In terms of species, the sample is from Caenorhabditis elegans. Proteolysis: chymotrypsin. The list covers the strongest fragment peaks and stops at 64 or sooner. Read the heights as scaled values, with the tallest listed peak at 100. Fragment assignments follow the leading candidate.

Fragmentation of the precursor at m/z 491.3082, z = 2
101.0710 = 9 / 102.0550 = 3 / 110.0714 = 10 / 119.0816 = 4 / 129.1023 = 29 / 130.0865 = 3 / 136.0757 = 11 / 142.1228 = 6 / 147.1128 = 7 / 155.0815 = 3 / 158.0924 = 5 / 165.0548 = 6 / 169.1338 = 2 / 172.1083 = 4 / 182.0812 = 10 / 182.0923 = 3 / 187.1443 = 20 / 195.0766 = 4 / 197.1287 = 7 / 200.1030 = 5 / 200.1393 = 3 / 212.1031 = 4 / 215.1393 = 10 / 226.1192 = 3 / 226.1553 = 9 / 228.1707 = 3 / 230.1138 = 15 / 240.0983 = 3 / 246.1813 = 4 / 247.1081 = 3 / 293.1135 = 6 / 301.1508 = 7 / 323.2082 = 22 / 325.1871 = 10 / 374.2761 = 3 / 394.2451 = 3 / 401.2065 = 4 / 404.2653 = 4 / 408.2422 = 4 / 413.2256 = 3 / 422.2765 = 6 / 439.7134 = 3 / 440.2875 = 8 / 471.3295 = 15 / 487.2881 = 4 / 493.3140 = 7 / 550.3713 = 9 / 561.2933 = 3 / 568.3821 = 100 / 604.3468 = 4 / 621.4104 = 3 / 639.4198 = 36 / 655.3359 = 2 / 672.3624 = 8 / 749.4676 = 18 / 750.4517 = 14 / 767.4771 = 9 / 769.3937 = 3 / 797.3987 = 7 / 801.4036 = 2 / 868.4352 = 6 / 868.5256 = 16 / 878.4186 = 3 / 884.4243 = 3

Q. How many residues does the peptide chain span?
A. 9 amino acid residues.

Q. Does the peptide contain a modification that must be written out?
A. No, none to report.

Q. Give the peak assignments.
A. 147.11 [y1 +K] | 246.18 [y2 +V] | 374.28 [y3 +K] | 471.33 [y4 +P] | 568.38 [y5 +P] | 639.42 [y6 +A] | 767.48 [y7 +Q] | 868.53 [y8 +T] | 215.14 [b2 +IT] | 129.10 [y1-18] | 130.09 [y1-17] | 228.17 [y2-18] | 750.45 [y7-17] | 197.13 [b2-18] | 325.19 [b3-18] | 187.14 [a2] | 172.11 [int QA-28] | 200.10 [int QA] | 212.10 [int TQ-18] | 226.16 [int PK] | 230.11 [int TQ] | 301.15 [int TQA] | 323.21 [int PPK] | 394.25 [int APPK] | 422.28 [int PPKV] | 101.07 [imm Q]

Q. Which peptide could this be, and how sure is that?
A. ITQAPPKVK [0.99]

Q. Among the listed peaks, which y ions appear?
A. y1, y2, y3, y4, y5, y6, y7 and y8.